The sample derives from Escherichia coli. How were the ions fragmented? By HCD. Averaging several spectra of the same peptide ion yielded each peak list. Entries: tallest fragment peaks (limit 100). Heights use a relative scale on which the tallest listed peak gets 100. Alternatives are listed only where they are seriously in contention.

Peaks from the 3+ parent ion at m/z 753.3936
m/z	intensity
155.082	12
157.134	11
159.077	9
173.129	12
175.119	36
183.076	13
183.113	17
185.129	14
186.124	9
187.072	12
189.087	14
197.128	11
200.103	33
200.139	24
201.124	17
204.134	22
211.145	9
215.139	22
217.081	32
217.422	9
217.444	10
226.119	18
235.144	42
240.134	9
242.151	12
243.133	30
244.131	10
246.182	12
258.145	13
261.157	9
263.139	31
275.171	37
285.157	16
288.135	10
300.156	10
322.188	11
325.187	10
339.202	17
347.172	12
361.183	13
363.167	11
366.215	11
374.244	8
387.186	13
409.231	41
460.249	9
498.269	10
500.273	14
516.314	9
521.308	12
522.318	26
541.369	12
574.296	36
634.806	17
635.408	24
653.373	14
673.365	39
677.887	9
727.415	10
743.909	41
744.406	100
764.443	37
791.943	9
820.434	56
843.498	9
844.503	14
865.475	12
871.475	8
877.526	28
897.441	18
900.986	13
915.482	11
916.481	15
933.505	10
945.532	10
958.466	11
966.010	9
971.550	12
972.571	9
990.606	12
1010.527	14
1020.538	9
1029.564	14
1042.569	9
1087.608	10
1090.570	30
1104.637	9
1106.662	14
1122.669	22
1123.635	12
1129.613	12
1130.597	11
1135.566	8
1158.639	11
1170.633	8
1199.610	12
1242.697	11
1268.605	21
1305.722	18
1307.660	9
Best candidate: LSGLEPLNIGD(me)DSLFVNVGER
ID confidence: weak
Could also be: LSGLEPLNIGEDSLFVNVGER - very weak; LSGLEPLNIGDD(me)SLFVNVGER - very weak; LSGLE(me)PLNIGDDSLFVNVGER - very weak
Matched peaks, assuming the first:
- y7, 820.434
- y6, 673.365
- y5, 574.296
- y1, 175.119
- b2, 201.124
- b2-H2O, 183.113
- internal NIG, 285.157
- y8-NH3, 916.481
- b5, 500.273
- y3, 361.183
- b3, 258.145
- internal SGLE, 387.186
- a2, 173.129
- internal GLE, 300.156
- internal PLN, 325.187
- y8, 933.505
- y4, 460.249
- b3-H2O, 240.134
- b13-H2O, 1307.660
- y9, 1020.538
- y10, 1135.566